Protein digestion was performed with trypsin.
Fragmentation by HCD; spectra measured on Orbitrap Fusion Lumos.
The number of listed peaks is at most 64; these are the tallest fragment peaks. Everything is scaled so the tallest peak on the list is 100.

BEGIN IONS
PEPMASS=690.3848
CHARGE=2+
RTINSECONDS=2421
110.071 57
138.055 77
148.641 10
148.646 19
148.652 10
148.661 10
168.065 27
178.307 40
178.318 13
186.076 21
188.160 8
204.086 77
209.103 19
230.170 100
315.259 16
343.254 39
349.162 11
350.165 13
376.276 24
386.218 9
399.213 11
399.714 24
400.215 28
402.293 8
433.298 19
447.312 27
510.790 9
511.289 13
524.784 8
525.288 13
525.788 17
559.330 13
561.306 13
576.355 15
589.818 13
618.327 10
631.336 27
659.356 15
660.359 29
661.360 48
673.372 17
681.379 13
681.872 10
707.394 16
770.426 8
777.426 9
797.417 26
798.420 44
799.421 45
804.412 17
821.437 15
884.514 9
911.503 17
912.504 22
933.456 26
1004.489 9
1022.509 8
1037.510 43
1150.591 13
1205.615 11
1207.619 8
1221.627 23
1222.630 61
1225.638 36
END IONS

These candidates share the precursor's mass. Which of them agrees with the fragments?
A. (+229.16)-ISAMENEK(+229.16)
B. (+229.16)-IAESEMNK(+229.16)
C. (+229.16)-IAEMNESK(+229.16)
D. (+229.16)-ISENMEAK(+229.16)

Answer: D
How many b and y ions does each candidate match? 4 for A, 4 for B, 4 for C and 12 for D.

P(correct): 0.99
Interpreted peaks: 230.170 [intact tag]; 315.259 [a1]; 343.254 [b1]; 376.276 [y1]; 402.293 [a2]; 447.312 [y2]; 559.330 [b3]; 576.355 [y3]; 673.372 [b4]; 681.379 [precursor-H2O++]; 681.872 [precursor-NH3++]; 707.394 [y4]; 804.412 [b5]; 821.437 [y5]; 933.456 [b6]; 1004.489 [b7]; 1037.510 [y7]